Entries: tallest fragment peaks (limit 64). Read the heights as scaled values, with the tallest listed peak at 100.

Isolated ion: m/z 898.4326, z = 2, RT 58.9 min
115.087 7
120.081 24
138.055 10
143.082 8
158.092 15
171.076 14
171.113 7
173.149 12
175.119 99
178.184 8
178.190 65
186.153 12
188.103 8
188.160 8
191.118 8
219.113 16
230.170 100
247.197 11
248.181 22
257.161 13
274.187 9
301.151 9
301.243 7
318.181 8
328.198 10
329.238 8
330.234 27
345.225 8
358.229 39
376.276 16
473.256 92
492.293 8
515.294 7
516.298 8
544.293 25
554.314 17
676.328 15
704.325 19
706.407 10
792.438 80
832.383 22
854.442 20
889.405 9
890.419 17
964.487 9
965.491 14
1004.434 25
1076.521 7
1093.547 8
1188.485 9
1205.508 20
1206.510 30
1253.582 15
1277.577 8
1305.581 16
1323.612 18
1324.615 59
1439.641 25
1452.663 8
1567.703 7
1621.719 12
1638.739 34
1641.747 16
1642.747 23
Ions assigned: 175.119: y1 | 274.187: y2 | 345.225: y3 | 492.293: y4 | 792.438: y8 | 964.487: y10 | 1323.612: y13 | 358.229: b1 | 473.256: b2 | 544.293: b3 | 704.325: b4 | 832.383: b5 | 889.405: b6 | 1004.434: b7 | 1205.508: b10 | 158.092: y1-NH3 | 257.161: y2-NH3 | 328.198: y3-NH3 | 1188.485: b10-NH3 | 330.234: a1 | 516.298: a3 | 676.328: a4 | 171.113: internal AV | 191.118: internal FA-CO | 219.113: internal FA | 301.151: internal SGGV | 318.181: internal VFA | 120.081: immonium F | 230.170: intact tag
Ranking:
1. [TMT6plex]-QDAC[Carbamidomethyl]QGDSGGVFAVR, very strong, 99%
Formula: C71[13C]4H119N22[15N]O26S
Theoretical neutral mass: 1794.8522 Da
Share of listed intensity explained: 57%
Bonds covered: 12 of 14
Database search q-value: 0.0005
Organism: Homo sapiens
Neutral mass: 1794.851 Da

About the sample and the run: Species of origin: Homo sapiens. Proteolysis: trypsin. Precursors were fragmented using HCD; instrument: Q Exactive.